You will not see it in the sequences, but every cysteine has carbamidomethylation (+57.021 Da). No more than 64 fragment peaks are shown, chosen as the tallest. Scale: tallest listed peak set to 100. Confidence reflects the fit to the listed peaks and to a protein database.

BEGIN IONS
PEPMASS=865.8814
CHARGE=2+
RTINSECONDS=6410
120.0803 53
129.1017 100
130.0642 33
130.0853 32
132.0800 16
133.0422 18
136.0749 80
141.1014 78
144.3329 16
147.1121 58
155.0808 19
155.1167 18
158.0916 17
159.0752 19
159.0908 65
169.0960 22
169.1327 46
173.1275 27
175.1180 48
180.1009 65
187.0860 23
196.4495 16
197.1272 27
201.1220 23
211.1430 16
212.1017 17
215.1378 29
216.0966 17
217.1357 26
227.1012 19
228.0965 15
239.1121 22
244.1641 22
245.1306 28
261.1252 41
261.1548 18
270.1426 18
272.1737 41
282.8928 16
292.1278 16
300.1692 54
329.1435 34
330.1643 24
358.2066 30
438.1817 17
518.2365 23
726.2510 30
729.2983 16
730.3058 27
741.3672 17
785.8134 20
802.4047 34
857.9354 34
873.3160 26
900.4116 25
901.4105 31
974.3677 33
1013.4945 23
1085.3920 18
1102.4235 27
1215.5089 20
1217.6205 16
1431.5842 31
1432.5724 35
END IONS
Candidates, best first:
#1 LWSELQTFCCSDGK (99%)
PTMs: only the fixed ones; Theoretical neutral mass: 1729.7440 Da; Mass error: +2.5 ppm; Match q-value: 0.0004; From protein: Carboxypeptidase (ctsa, A0A671V0U9); Protein positions: 223-236; Organism: Sparus aurata
Matched peaks: y1-H2O = 129.1017 | imm(W) = 159.0908 | y1 = 147.1121 | b2 = 300.1692 | imm(F) = 120.0803 | a2 = 272.1737 | y8 = 974.3677 | y1-NH3 = 130.0853 | y12 = 1431.5842 | y6 = 726.2510 | y9 = 1102.4235 | y7 = 873.3160 | int SEL = 330.1643 | y10 = 1215.5089 | y9-NH3 = 1085.3920 | imm(C(cam)) = 133.0422

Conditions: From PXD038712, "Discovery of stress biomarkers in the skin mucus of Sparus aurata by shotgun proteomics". The specimen is from Sparus aurata. Experimental condition: material: skin mucus; treatment: hypoxia. Protein digestion was performed with trypsin. MS used: Q Exactive.